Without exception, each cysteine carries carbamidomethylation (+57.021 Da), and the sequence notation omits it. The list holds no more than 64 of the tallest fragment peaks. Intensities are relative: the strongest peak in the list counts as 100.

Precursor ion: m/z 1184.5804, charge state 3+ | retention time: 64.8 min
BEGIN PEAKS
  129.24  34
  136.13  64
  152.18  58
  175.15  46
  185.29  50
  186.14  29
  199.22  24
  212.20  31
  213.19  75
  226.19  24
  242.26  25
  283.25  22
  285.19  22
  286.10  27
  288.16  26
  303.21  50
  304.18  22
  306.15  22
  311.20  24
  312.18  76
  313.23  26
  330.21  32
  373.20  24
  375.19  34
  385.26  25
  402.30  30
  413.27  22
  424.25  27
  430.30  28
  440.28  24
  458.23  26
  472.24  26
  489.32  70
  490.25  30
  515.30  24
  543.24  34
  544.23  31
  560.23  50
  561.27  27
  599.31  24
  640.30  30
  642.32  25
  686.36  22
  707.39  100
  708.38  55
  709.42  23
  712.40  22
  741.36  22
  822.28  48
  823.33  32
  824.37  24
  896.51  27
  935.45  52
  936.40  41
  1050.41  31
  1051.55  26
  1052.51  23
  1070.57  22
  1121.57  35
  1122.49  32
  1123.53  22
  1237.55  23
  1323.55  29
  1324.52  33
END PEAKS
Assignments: 175.15 (y1) | 303.21 (y2) | 152.18 (y2++) | 402.30 (y3) | 489.32 (y4) | 560.23 (y5) | 822.28 (y7) | 935.45 (y8) | 1050.41 (y9) | 1121.57 (y10) | 1323.55 (y12) | 213.19 (b2) | 312.18 (b3) | 285.19 (y2-H2O) | 286.10 (y2-NH3) | 385.26 (y3-NH3) | 472.24 (y4-NH3) | 543.24 (y5-NH3) | 185.29 (a2) | 707.39 (y6 or b8) | 490.25 (y4 isotope) | 823.33 (y7 isotope)
Rank 1: LVVLGGPAM(ox)NIGLGGGAASSM(ox)ASGQSDADLDFASVQR
Posterior probability: 90%
Modifications: oxidation on M9 and oxidation on M21
Calculated monoisotopic mass: 3550.7032 Da
Error: +4.6 ppm
Intensity explained: 46%
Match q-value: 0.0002
From protein: Phosphoribosylformylglycinamidine synthase (purL, Q8XA46)
Protein positions: 436-472
Protein's organism: Escherichia coli
Stretches of unproven order: L1-V2, L4-Q25, S26-D27, D31-F32

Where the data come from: Sample organism: Escherichia coli. Conditions of this sample: material: cell pellet; medium: Mueller-Hinton II broth; time: overnight culture. Digestion was done with trypsin. Note that the data were acquired on Orbitrap Fusion Lumos with HCD fragmentation. Fragment masses are of low resolution, good to about 0.5 m/z.